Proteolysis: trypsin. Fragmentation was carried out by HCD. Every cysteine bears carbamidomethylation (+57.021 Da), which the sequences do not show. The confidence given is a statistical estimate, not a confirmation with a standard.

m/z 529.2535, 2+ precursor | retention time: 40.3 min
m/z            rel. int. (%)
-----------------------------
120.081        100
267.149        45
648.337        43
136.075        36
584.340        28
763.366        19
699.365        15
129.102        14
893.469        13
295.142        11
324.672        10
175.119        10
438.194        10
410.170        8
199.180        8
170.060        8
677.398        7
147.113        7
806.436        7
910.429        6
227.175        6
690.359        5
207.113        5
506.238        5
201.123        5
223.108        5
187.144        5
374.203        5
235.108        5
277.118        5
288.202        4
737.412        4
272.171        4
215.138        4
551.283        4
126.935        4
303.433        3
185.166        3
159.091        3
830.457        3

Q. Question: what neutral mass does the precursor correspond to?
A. In daltons, 1056.492, from (m/z − 1.00728) × 2.

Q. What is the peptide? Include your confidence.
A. FFDPLGM(ox)SK
How sure: almost certain, 99%

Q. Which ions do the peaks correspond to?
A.
F immonium 120.081
y1-H2O 129.102
y1 147.113
a2 267.149
b2 295.142
y6(2+) 324.672
y4-CH4SO 374.203
b3 410.170
y4 438.194
y5 551.283
y6-CH4SO 584.340
y6 648.337
y7-CH4SO 699.365
y7 763.366
y8 910.429

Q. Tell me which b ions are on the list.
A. b2 and b3.